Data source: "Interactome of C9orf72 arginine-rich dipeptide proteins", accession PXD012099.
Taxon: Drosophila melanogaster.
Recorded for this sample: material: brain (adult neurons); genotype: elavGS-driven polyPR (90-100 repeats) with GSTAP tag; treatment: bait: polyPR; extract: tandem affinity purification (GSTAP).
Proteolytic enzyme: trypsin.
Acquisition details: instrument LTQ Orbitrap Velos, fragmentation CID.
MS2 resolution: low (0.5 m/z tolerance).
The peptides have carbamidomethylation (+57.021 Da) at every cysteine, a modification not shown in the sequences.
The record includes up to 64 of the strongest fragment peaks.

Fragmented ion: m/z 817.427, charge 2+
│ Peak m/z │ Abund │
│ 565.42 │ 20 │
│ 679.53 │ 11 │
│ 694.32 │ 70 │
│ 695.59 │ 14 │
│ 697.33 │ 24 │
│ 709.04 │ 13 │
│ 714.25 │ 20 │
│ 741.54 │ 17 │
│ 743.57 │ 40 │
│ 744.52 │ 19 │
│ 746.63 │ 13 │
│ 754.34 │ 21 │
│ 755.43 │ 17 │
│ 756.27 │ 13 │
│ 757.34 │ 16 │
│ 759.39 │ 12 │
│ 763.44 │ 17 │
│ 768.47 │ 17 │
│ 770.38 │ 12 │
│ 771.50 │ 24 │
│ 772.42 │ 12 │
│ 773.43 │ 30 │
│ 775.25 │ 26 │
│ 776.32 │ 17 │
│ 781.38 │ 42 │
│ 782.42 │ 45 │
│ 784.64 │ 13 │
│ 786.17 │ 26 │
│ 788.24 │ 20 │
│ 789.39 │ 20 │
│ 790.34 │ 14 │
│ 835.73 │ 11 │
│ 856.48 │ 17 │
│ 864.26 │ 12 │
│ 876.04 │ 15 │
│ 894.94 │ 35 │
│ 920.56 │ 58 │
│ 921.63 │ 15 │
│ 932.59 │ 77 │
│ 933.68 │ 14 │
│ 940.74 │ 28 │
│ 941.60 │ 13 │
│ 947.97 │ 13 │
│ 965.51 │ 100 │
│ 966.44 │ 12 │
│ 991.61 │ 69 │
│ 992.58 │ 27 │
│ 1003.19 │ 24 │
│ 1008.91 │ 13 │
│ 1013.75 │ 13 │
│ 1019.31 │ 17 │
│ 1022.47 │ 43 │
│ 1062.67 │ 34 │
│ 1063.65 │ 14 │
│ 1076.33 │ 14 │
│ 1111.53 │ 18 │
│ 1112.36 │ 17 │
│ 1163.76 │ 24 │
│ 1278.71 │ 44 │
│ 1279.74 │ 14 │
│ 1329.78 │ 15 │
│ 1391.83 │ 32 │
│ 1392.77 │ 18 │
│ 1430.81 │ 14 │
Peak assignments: y5 = 565.42, y6 +E = 694.32, y8 +LI = 920.56, y9 +A = 991.61, y10 +A = 1062.67, y11 +T = 1163.76, y12 +D = 1278.71, y13 +I = 1391.83, b12 = 1329.78, b13 +T = 1430.81, b7-NH3 = 697.33, y8 isotope = 921.63, y9 isotope = 992.58, y10 isotope = 1063.65, y12 isotope = 1279.74, y13 isotope = 1392.77
ID: NQIDTAALIEM[Oxidation]LTGK
How sure: confident, 99%
Bond coverage: 10 of 14